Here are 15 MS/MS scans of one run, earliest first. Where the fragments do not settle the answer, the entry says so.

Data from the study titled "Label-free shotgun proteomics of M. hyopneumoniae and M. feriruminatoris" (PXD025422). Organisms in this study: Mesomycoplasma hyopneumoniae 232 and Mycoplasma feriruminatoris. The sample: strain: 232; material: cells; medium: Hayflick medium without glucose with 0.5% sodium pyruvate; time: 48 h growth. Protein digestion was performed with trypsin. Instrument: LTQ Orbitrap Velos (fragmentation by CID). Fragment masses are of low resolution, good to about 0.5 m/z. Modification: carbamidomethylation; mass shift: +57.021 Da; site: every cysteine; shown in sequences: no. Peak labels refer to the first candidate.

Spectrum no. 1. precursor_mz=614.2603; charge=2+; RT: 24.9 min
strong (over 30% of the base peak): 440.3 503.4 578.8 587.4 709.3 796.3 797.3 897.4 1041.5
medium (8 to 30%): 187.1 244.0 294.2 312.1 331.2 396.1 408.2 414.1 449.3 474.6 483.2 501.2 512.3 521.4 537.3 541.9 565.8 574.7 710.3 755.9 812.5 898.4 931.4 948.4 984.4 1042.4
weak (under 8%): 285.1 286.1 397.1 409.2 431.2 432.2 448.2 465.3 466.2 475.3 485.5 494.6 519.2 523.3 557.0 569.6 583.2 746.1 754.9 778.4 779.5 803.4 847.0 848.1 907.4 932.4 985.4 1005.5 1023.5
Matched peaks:
- 294.2: y2 +FK
- 408.2: y3 +N
- 537.3: y4 +E
- 709.3: y6 +N[+0.9840]G
- 796.3: y7 +S
- 897.4: y8 +T
- 449.3: y8²⁺
- 984.4: y9 +S
- 1041.5: y10 +G
- 521.4: y10²⁺
- 187.1: b2 +GE
- 244.0: b3 +G
- 331.2: b4 +S
- 432.2: b5 +T
- 519.2: b6 +S
- 778.4: y7-H2O
- 440.3: y8-H2O²⁺
- 1023.5: y10-H2O
- 512.3: y10-H2O²⁺
- 414.1: b5-H2O
- 501.2: b6-H2O
- 710.3: y6 isotope
- 797.3: y7 isotope
- 898.4: y8 isotope
- 985.4: y9 isotope
- 1042.4: y10 isotope
Proposed sequence: GEGSTSN[+0.9840]GENFK, probability 90%

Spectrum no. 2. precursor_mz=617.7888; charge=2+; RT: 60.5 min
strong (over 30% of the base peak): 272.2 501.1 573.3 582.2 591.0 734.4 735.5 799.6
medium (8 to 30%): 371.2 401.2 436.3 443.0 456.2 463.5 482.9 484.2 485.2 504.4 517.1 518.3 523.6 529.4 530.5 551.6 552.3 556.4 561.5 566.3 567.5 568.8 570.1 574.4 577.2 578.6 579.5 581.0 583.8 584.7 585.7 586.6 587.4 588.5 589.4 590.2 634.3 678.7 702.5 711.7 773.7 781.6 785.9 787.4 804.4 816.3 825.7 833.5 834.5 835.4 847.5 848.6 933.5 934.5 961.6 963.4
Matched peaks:
- 272.2: y2 +PR
- 401.2: y3 +E
- 734.4: y6 +EGF
- 847.5: y7 +I
- 961.6: y8 +N
- 834.5: b8
- 963.4: b9 +E
- 371.2: b4-NH3
- 484.2: b5-NH3
- 735.5: y6 isotope
- 848.6: y7 isotope
Proposed sequence: N[+0.9840]SANIEGFEPR, probability 90%; else NSAN[+0.9840]IEGFEPR, probability 5%
Localization is not certain.

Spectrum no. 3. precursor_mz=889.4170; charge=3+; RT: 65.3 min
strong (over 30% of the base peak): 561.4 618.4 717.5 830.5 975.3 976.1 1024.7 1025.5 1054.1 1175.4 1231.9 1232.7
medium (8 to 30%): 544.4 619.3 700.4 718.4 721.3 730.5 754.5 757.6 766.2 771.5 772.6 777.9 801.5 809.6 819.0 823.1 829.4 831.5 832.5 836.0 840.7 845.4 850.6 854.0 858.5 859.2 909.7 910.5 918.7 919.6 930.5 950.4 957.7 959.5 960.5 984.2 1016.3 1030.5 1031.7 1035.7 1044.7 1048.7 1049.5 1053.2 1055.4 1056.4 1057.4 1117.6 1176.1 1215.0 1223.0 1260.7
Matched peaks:
- 561.4: y5
- 618.4: y6 +G
- 717.5: y7 +V
- 830.5: y8 +I
- 959.5: y9 +E
- 1030.5: y10 +A
- 1117.6: y11 +S
- 984.2: y20²⁺
- 700.4: b6
- 771.5: b7 +A
- 858.5: b8 +S
- 819.0: b16²⁺
- 1175.4: b23²⁺
- 1231.9: b24²⁺ +I
- 1260.7: b25²⁺ +G
- 1044.7: b21-H2O²⁺
- 544.4: y5-NH3 or a5
- 975.3: b19²⁺ or y20-H2O²⁺
- 619.3: y6 isotope
- 718.4: y7 isotope
- 772.6: b7 isotope
- 831.5: y8 isotope
- 960.5: y9 isotope
Proposed sequence: LENSQQASSN[+0.9840]SETTASAEIVGDEIGK, probability 65%; else LEN[+0.9840]SQQASSNSETTASAEIVGDEIGK, probability 5%
Localization is not certain.

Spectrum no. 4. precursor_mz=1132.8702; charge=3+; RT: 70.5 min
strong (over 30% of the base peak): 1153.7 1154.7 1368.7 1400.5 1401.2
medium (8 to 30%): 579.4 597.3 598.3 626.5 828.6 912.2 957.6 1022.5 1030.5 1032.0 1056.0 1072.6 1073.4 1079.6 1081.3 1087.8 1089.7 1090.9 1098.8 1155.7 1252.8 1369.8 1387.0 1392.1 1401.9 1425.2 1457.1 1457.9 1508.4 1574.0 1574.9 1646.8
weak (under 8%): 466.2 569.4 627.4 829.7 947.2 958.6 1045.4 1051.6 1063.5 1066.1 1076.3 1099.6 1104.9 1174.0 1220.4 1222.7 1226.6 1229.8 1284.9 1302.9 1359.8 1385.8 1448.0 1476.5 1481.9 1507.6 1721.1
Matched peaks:
- 626.5: y6
- 828.6: y8 +SD
- 957.6: y9 +E
- 1153.7: y11 +PV
- 1252.8: y12 +V
- 1574.0: y15 +SM[+15.9949]S
- 1721.1: y16 +F
- 1087.8: y20²⁺
- 1174.0: y22²⁺ +GD
- 1302.9: y24²⁺ +EQ
- 1400.5: y26²⁺ +PV
- 1457.1: y27²⁺ +L
- 597.3: b6
- 1222.7: b12
- 466.2: b5-H2O
- 579.4: b6-H2O
- 1089.7: b11-H2O
- 947.2: b18-H2O²⁺
- 569.4: a6
- 1022.5: y19²⁺ or a10
- 598.3: b6 isotope
- 627.4: y6 isotope
- 1154.7: y11 isotope
- 1574.9: y15 isotope
Proposed sequence: SGTHTLPVEQGDMQ[+0.9840]GHFSM[+15.9949]SVPVESDIAPVAR, probability 50%

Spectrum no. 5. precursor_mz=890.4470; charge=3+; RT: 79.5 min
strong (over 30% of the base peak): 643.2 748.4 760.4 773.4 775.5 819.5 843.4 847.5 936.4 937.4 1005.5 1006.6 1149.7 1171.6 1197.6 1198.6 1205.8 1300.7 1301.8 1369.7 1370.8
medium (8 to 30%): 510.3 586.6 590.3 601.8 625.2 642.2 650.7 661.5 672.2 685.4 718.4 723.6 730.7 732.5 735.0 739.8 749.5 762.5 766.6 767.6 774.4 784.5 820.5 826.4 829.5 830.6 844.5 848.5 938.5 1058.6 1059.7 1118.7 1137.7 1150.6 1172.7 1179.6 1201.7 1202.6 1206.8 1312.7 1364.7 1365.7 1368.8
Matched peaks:
- 590.3: y5
- 661.5: y6 +A
- 748.4: y7 +S
- 819.5: y8 +A
- 1005.5: y10 +DA
- 1118.7: y11 +L
- 1205.8: y12 +S
- 1368.8: y13 +Y
- 760.4: b6
- 847.5: b7 +S
- 1058.6: b9 +PN
- 1171.6: b10 +L
- 586.6: b10²⁺
- 1300.7: b11 +E
- 1197.6: b22²⁺
- 829.5: b7-H2O
- 732.5: b12²⁺ or a6
- 820.5: y8 isotope
- 848.5: b7 isotope
- 1006.6: y10 isotope
- 1172.7: b10 isotope
- 1206.8: y12 isotope
- 1301.8: b11 isotope
Proposed sequence: FNDRLNSPNLEYSLDAASASLDKK via the M+1 peak, probability 99%

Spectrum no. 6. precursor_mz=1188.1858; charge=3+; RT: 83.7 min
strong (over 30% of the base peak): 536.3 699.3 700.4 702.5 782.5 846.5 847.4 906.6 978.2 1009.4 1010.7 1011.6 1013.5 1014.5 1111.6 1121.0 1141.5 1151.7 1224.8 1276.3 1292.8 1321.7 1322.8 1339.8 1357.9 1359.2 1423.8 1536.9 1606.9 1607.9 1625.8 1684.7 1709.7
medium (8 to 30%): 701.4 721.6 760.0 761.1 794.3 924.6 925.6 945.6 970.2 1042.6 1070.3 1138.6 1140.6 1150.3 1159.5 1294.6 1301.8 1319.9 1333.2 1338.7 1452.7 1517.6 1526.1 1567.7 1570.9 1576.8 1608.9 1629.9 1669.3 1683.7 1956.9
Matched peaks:
- 536.3: y5
- 699.3: y6 +Y
- 846.5: y7 +F
- 1009.4: y8 +Y
- 1224.8: y10 +SQ
- 1338.7: y11 +N
- 1452.7: y12 +N
- 1567.7: y13 +D
- 978.2: y17²⁺
- 1013.5: y18²⁺ +A
- 1070.3: y19²⁺ +I
- 1121.0: y20²⁺ +T
- 924.6: b8
- 1321.7: b11 +SFY
- 1606.9: b14 +TIA
- 1140.6: b10-H2O
- 847.4: y7 isotope
- 1322.8: b11 isotope
- 1607.9: b14 isotope
Proposed sequence: SHMPQETISFYTIAGSQDDNNSQYFYNGAM[+15.9949]K via the M+2 peak, probability 85%

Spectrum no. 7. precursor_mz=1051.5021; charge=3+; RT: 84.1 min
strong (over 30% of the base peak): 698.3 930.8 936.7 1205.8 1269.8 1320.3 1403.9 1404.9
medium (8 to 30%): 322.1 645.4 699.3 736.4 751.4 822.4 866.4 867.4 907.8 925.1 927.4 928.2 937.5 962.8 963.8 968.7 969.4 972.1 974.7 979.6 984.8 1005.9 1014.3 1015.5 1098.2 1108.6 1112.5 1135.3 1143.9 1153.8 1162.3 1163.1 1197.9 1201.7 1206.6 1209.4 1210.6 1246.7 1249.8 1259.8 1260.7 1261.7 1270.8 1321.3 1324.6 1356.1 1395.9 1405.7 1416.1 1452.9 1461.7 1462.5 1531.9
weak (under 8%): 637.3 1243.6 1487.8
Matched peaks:
- 322.1: y2 +FR
- 637.3: y5 +SID
- 751.4: y6 +N
- 866.4: y7 +D
- 979.6: y8 +L
- 1108.6: y9 +E
- 1209.4: y10 +T
- 1324.6: y11 +D
- 1487.8: y12 +Y
- 822.4: y13²⁺ +R
- 927.4: y15²⁺ +PL
- 984.8: y16²⁺ +N
- 1098.2: y18²⁺ +IN
- 1162.3: y19²⁺ +Q
- 1205.8: y20²⁺ +S
- 1269.8: y21²⁺ +Q
- 1320.3: y22²⁺ +T
- 1356.1: y23²⁺ +A
- 1403.9: y24²⁺ +P
- 936.7: y24³⁺
- 1461.7: y25²⁺ +N[+0.9840]
- 1201.7: b21²⁺
- 1416.1: b25²⁺
- 1249.8: b22-H2O²⁺
- 867.4: y7 isotope
- 1210.6: y10 isotope
Proposed sequence: TEN[+0.9840]PATQSQINNPLRYDTELDNSIDFR, probability 30%; else TENPATQSQINN[+0.9840]PLRYDTELDNSIDFR, probability 20%; else TENPATQSQIN[+0.9840]NPLRYDTELDNSIDFR, probability 15%; else TENPATQSQINNPLRYDTELDNSIDFR via the M+1 peak, probability 10%
Deamidation and a 13C precursor both add about 1 Da.

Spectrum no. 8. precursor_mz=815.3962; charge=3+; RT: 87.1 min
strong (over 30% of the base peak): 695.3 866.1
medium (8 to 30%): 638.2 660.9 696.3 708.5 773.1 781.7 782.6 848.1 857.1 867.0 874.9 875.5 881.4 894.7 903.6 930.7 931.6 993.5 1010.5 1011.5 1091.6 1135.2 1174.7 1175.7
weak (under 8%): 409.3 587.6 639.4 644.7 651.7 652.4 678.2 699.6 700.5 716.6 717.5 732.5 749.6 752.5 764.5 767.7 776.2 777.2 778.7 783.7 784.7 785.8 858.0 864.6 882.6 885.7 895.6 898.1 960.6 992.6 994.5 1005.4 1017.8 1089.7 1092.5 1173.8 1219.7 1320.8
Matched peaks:
- 409.3: y3 +FSR
- 638.2: y5 +ND
- 695.3: y6 +G
- 881.4: y8 +SV
- 1010.5: y9 +E
- 1219.7: b11
- 874.9: b16²⁺
- 903.6: b17²⁺ +G
- 960.6: b18²⁺ +N
- 1091.6: b20²⁺ +DF
- 1135.2: b21²⁺ +S
- 678.2: y6-NH3
- 993.5: y9-NH3
- 708.5: b13-H2O²⁺
- 773.1: b14-H2O²⁺
- 866.1: b16-H2O²⁺
- 894.7: b17-H2O²⁺
- 639.4: y5 isotope
- 696.3: y6 isotope
- 882.6: y8 isotope
- 994.5: y9-NH3 isotope
- 1011.5: y9 isotope
Proposed sequence: KIDGSTNFENLTIESVGNDFSR via the M+1 peak, probability 99%

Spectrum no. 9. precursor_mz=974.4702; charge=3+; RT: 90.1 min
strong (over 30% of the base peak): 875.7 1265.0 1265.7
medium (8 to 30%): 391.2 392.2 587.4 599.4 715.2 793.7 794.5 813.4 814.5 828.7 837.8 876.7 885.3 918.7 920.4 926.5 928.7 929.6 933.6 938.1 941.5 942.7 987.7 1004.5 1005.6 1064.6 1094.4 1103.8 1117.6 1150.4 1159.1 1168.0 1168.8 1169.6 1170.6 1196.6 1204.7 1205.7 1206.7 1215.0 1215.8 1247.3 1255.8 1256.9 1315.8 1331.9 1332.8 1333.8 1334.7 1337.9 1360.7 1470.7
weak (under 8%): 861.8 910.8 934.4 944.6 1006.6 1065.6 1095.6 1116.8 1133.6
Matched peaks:
- 587.4: y5
- 715.2: y6 +Q
- 1064.6: y9 +DSF
- 942.7: y16²⁺
- 1337.9: y23²⁺
- 1103.8: b19²⁺
- 1168.0: b20²⁺ +Q
- 813.4: b14-H2O²⁺
- 1065.6: y9 isotope
Proposed sequence: VM[+15.9949]NNTNAYLTNYEVNVDSFQPLETK via the M+1 peak, probability 15%; else VM[+15.9949]NNTNAYLTNYEVN[+0.9840]VDSFQPLETK, probability 15%; else VM[+15.9949]NNTNAYLTN[+0.9840]YEVNVDSFQPLETK, probability 5%
Deamidation and a 13C precursor both add about 1 Da.

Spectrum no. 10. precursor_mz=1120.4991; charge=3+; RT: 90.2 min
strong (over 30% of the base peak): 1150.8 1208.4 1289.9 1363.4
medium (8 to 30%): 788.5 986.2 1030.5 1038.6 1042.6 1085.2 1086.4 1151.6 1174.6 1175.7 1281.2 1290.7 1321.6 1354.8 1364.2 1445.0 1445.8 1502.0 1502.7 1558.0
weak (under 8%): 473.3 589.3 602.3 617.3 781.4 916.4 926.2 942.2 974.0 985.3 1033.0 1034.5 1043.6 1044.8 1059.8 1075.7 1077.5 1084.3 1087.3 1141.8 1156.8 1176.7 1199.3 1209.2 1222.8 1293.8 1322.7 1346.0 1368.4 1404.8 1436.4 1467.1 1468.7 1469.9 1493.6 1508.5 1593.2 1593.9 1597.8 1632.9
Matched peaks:
- 473.3: y4
- 602.3: y5 +E
- 788.5: y6 +W
- 1030.5: y8 +NQ
- 1174.6: y10 +GS
- 1321.6: y11 +F
- 1468.7: y12 +F
- 1597.8: y13 +E
- 942.2: y15²⁺ +RE
- 1086.4: y18²⁺ +SN[+0.9840]S
- 1150.8: y19²⁺ +E
- 1208.4: y20²⁺ +D
- 1289.9: y21²⁺ +Y
- 1363.4: y22²⁺ +F
- 1445.0: y23²⁺ +Y
- 1502.0: y24²⁺ +N
- 781.4: b6
- 1222.8: b20²⁺
- 1558.0: b25²⁺
- 1593.2: b26²⁺ +A
- 1281.2: y21-H2O²⁺
- 1354.8: y22-H2O²⁺
- 1038.6: y25-H2O³⁺
- 617.3: b5-NH3
- 1175.7: y10 isotope
- 1322.7: y11 isotope
- 1469.9: y12 isotope
Proposed sequence: LDQNYFYDESN[+0.9840]SREEFFGSNQWEQVAR, probability 80%; else LDQNYFYDESNSREEFFGSNQWEQVAR via the M+1 peak, probability 10%
Deamidation and a 13C precursor both add about 1 Da.

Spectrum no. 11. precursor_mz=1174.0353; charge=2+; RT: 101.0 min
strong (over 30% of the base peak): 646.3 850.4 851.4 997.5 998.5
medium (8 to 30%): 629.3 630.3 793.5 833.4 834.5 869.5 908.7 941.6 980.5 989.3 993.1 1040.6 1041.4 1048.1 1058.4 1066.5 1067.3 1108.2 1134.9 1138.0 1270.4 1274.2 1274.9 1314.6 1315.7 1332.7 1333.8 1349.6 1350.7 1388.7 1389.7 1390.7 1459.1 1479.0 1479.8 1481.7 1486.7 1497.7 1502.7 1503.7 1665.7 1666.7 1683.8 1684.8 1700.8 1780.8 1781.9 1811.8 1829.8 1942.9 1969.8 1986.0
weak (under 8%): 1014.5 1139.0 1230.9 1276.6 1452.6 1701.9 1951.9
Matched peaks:
- 646.3: y5
- 793.5: y6 +F
- 850.4: y7 +G
- 997.5: y8 +F
- 1389.7: y11 +N[+0.9840]NY
- 1503.7: y12 +N
- 1666.7: y13 +Y
- 1781.9: y14 +D
- 1497.7: b12
- 1829.8: b15 +GFQ
- 629.3: y5-NH3
- 833.4: y7-NH3
- 980.5: y8-NH3
- 1683.8: b14-H2O
- 1811.8: b15-H2O
- 834.5: y7-NH3 isotope
- 851.4: y7 isotope
- 998.5: y8 isotope
- 1390.7: y11 isotope
Proposed sequence: TLFGFDYNN[+0.9840]NYFGFQNEQK, probability 30%; else TLFGFDYNNNYFGFQNEQK via the M+1 peak, probability 30%; else TLFGFDYN[+0.9840]NNYFGFQNEQK, probability 25%
Deamidation and a 13C precursor both add about 1 Da.

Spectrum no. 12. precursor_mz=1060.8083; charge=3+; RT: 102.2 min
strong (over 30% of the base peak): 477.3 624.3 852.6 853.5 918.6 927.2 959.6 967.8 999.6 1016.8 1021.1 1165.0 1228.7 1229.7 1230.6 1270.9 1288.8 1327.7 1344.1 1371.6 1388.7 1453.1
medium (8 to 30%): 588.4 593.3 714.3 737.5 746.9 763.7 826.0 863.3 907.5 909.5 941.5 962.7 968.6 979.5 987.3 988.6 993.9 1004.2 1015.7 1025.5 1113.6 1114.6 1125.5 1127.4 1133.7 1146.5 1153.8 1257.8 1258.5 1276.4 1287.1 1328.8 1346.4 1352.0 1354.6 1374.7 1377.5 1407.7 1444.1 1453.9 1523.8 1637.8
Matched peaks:
- 477.3: y4
- 624.3: y5 +F
- 737.5: y6 +L
- 852.6: y7 +D
- 999.6: y8 +F
- 1113.6: y9 +N
- 1228.7: y10 +D
- 1327.7: y11 +V
- 1015.7: y17²⁺
- 1127.4: y19²⁺ +SH
- 1257.8: y21²⁺ +LF
- 1388.7: y23²⁺ +FD
- 1453.1: y24²⁺ +E
- 1523.8: b12
- 863.3: b14²⁺ +N[+0.9840]S
- 1165.0: b19²⁺
- 909.5: b7-H2O
- 1133.7: b9-H2O
- 918.6: b15-H2O²⁺
- 1025.5: b17-H2O²⁺
- 927.2: b15²⁺ or b7
- 853.5: y7 isotope
- 1229.7: y10 isotope
- 1328.8: y11 isotope
Proposed sequence: FQEFDLFSHEDQN[+0.9840]SQVDNFDLFSSQR, probability 55%; else FQEFDLFSHEDQ[+0.9840]NSQVDNFDLFSSQR, probability 15%; else FQEFDLFSHEDQNSQVDNFDLFSSQR via the M+1 peak, probability 10%; else FQEFDLFSHEDQNSQ[+0.9840]VDNFDLFSSQR, probability 10%
Deamidation and a 13C precursor both add about 1 Da.

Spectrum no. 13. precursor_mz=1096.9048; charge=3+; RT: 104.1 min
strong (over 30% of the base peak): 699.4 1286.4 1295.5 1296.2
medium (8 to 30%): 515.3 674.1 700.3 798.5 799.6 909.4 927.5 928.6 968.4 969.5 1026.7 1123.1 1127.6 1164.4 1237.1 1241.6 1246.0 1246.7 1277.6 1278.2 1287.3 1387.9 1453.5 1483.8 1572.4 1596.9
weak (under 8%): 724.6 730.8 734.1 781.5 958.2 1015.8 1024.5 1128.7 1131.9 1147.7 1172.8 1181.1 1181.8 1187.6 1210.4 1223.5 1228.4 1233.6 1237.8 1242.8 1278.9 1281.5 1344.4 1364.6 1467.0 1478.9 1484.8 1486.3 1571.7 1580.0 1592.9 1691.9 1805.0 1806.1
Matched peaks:
- 515.3: y5
- 699.4: y7 +PS
- 798.5: y8 +V
- 927.5: y9 +E
- 1026.7: y10 +V
- 1127.6: y11 +T
- 1241.6: y12 +N
- 1483.8: y14 +NQ
- 1596.9: y15 +I
- 1572.4: y29²⁺
- 968.4: b9
- 1164.4: b11 +PV
- 1364.6: b13 +SI
- 1592.9: b15 +ID
- 1691.9: b16 +V
- 1805.0: b17 +I
- 1024.5: b19²⁺ +NQ
- 1181.1: b22²⁺ +NTV
- 1246.0: b23²⁺ +E
- 1295.5: b24²⁺ +V
- 1486.3: b28²⁺
- 781.5: y8-NH3
- 1233.6: b12-H2O
- 1286.4: b24-H2O²⁺
- 1237.1: b23-NH3²⁺ or b23-H2O²⁺
- 700.3: y7 isotope
- 799.6: y8 isotope
- 928.6: y9 isotope
- 1128.7: y11 isotope
- 1242.8: y12 isotope
- 1484.8: y14 isotope
- 1806.1: b17 isotope
Proposed sequence: SGNDIHVNMPVSIIDVINQNTVEVPSPTGLK via the M+1 peak, probability 95%

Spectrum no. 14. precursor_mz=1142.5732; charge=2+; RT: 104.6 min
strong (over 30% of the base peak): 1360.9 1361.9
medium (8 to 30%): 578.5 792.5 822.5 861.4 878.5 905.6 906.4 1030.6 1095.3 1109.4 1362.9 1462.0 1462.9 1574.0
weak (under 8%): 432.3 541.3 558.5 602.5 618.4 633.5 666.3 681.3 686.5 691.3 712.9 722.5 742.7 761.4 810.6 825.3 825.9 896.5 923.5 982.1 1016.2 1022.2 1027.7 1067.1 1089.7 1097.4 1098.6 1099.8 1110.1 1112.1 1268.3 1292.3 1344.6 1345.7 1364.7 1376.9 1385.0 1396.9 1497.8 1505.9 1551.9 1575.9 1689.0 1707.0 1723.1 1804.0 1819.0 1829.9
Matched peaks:
- 1361.9: y12
- 1462.9: y13 +T
- 1575.9: y14 +L
- 1707.0: y15 +M
- 578.5: b5
- 822.5: b7 +ML
- 1345.7: b12
- 1689.0: y15-H2O
- 905.6: b8-H2O
- 1505.9: a14
- 1362.9: y12 isotope
Proposed sequence: SDYVIMLTPPIN[+0.9840]GMEQLYAK, probability 70%; else SDYVIMLTPPINGMEQLYAK via the M+1 peak, probability 10%
Deamidation and a 13C precursor both add about 1 Da.

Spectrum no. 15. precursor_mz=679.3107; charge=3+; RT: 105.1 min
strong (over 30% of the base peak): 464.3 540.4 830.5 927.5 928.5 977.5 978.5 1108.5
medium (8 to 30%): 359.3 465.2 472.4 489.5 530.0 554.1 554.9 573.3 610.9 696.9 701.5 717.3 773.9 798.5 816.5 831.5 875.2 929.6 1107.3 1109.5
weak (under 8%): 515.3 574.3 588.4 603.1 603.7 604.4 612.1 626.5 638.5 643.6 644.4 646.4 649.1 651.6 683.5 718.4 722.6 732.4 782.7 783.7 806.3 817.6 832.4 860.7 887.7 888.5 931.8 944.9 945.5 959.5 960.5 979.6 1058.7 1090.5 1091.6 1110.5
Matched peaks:
- 717.3: y5
- 359.3: y5²⁺
- 927.5: y7 +PI
- 464.3: y7²⁺
- 1058.7: y8 +M
- 530.0: y8²⁺
- 588.4: b5
- 701.5: b6 +L
- 977.5: b8 +EF
- 489.5: b8²⁺
- 1108.5: b9 +M
- 554.9: b9²⁺
- 1090.5: b9-H2O
- 732.4: b12-H2O²⁺
- 830.5: y6 or b7
- 718.4: y5 isotope
- 928.5: y7 isotope
- 978.5: b8 isotope
- 1109.5: b9 isotope
Proposed sequence: TPEEMLEFMPIYEYDK via the M+1 peak, probability 90%